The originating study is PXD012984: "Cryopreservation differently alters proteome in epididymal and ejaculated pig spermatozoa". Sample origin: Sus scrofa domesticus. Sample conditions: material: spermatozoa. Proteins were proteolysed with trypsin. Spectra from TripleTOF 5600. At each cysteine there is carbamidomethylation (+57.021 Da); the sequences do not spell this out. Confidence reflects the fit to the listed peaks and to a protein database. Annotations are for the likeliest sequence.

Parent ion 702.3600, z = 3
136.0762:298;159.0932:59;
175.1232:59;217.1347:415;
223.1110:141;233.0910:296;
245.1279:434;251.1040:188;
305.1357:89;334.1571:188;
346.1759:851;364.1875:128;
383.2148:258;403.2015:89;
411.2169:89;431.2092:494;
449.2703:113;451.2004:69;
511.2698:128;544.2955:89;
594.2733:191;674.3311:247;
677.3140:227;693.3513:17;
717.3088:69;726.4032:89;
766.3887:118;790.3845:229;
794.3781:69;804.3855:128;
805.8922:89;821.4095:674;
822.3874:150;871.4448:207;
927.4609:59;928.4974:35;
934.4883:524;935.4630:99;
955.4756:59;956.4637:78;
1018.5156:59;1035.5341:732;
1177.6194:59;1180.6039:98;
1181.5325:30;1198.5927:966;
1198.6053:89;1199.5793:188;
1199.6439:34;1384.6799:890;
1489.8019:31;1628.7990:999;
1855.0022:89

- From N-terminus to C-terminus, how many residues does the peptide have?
  Residue count: 16.

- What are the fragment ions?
  383.2148 y3 +AHR; 511.2698 y4 +Q; 674.3311 y5 +Y; 821.4095 y6 +F; 934.4883 y7 +L; 1035.5341 y8 +T; 1198.6053 y9 +Y; 1384.6799 y10 +W; 766.3887 y11++ +F; 1628.7990 y12 +P; 871.4448 y13++ +L; 1855.0022 y14 +L; 251.1040 b2 +YS; 364.1875 b3 +L; 804.3855 y6-NH3; 1018.5156 y8-NH3; 1180.6039 y9-H2O; 805.8922 y12-H2O++; 233.0910 b2-H2O; 346.1759 b3-H2O; 223.1110 a2; 217.1347 PF-CO internal; 245.1279 PF internal; 334.1571 FW internal; 431.2092 PFW internal; 451.2004 WYT internal; 544.2955 LPFW internal; 594.2733 PFWY internal; 136.0762 immonium Y; 159.0932 immonium W

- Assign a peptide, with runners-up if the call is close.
  YSLLPFWYTLFYQAHR
Estimated confidence: secure

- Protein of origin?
  Neutral alpha-glucosidase AB (GANAB, P79403), residues 705 to 720; the same sequence is also encoded elsewhere (other genes: 4).